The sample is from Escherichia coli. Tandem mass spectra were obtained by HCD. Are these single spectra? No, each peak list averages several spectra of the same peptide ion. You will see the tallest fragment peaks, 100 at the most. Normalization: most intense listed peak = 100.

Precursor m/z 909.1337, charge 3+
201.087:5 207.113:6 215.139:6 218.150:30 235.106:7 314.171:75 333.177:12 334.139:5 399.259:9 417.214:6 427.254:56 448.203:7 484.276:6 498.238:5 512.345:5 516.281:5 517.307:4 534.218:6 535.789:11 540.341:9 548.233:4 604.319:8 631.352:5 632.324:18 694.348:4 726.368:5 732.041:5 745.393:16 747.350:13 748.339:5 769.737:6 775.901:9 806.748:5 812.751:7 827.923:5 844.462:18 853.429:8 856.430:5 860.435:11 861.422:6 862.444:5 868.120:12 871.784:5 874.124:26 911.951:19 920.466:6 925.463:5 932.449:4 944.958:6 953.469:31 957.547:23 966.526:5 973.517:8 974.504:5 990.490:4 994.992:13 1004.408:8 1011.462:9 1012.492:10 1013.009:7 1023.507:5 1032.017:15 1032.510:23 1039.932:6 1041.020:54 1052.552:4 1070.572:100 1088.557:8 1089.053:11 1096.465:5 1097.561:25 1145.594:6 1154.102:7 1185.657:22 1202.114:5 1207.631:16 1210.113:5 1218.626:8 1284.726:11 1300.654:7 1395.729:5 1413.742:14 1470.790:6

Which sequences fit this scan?
AIELLGTMQGGY(+57.02)NIHPLIDALDDAK - 99%

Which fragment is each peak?
218.150 y2, 314.171 b3, 333.177 y3, 399.259 a4, 427.254 b4, 448.203 y4, 512.345 a5, 535.789 y10 2+, 540.341 b5, 604.319 y11 2+, 632.324 y6, 747.350 y7, 827.923 y14 2+, 856.430 y15 2+, 860.435 y8, 973.517 y9, 974.504 y9 iso1, 1052.552 y10-H2O, 1070.572 y10, 1207.631 y11

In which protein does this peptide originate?
Aconitate hydratase B (acnB, P36683), residues 86 to 110.

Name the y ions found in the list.
y2, y3, y4, y6, y7, y8, y9, y10, y11, y14 and y15.